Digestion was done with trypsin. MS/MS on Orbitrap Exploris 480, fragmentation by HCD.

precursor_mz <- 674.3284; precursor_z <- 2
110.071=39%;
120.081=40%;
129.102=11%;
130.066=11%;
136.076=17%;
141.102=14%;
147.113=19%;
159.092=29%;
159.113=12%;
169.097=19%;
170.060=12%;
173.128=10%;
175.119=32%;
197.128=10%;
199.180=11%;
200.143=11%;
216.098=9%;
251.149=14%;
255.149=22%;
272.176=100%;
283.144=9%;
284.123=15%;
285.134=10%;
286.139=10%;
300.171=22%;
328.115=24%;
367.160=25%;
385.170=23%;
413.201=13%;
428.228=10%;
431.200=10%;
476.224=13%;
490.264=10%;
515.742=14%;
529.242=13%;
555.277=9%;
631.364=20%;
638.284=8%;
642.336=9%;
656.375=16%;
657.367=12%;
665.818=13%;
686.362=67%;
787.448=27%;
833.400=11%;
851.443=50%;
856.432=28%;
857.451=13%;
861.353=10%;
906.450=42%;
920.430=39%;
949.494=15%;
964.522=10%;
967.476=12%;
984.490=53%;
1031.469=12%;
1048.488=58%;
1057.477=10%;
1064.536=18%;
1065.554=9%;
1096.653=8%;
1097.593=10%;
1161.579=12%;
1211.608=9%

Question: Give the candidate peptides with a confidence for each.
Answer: WIQSM[+15.9949]PIWDR (prob. 99%)

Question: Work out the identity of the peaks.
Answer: W immonium = 159.092 | y1 = 175.119 | a2 = 272.176 | b2 = 300.171 | b3 = 428.228 | y3 = 476.224 | y8-H2O++ = 515.742 | p-NH3++ = 665.818 | y5 = 686.362 | y6 = 833.400 | y7-CH4SO = 856.432 | y7 = 920.430 | y8-CH4SO = 984.490 | y8-NH3 = 1031.469 | y8 = 1048.488 | y9 = 1161.579

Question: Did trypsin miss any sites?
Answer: No missed sites.